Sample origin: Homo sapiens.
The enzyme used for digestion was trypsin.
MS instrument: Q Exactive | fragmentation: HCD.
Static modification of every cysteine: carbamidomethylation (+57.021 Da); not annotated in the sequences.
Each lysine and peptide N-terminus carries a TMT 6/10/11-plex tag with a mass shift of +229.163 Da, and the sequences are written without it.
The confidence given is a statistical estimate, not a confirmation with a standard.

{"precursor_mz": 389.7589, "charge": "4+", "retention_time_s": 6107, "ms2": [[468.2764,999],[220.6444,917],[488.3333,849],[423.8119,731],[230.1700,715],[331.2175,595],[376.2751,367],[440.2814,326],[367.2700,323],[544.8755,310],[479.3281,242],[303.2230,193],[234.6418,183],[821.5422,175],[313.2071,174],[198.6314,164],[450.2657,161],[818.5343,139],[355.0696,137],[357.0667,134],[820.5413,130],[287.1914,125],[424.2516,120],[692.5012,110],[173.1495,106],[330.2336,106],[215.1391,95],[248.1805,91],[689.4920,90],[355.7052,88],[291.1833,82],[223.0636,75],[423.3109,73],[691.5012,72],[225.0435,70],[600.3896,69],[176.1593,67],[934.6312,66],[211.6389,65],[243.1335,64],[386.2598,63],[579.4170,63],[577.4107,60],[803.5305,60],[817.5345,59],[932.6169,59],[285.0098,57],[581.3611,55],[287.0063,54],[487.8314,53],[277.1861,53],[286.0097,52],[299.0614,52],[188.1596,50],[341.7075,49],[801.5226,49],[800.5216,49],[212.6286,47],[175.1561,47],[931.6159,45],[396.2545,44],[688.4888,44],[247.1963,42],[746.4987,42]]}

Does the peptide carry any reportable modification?
No modification to report.

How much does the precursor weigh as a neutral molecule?
Applying (m/z − 1.00728) × 4 yields 1555.006 Da.

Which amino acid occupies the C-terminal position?
Lysine, K.

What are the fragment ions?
[(376.2751, "y(1) +K"), (367.2700, "y(2) 2+ +K"), (423.8119, "y(3) 2+ +L"), (488.3333, "y(4) 2+ +E"), (544.8755, "y(5) 2+ +L"), (331.2175, "b(1) +T"), (468.2764, "b(2) +H"), (234.6418, "b(2) 2+"), (581.3611, "b(3) +L"), (291.1833, "b(3) 2+"), (355.7052, "b(4) 2+ +E"), (479.3281, "y(4)-H2O 2+"), (450.2657, "b(2)-H2O"), (303.2230, "a(1)"), (440.2814, "a(2)"), (215.1391, "int. LE-CO"), (243.1335, "int. LE"), (600.3896, "int. ELK"), (230.1700, "cleaved tag")]

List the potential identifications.
THLELKK
Probability: 99%

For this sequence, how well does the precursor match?
Taking 389.7589 as the calculated m/z, the error equals -0.1 ppm.

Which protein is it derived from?
Allograft inflammatory factor 1 (AIF1, P55008), residues 82 to 88.

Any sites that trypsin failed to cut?
1; cleavage was missed after K6.

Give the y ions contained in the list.
y1, y2, y3, y4 and y5.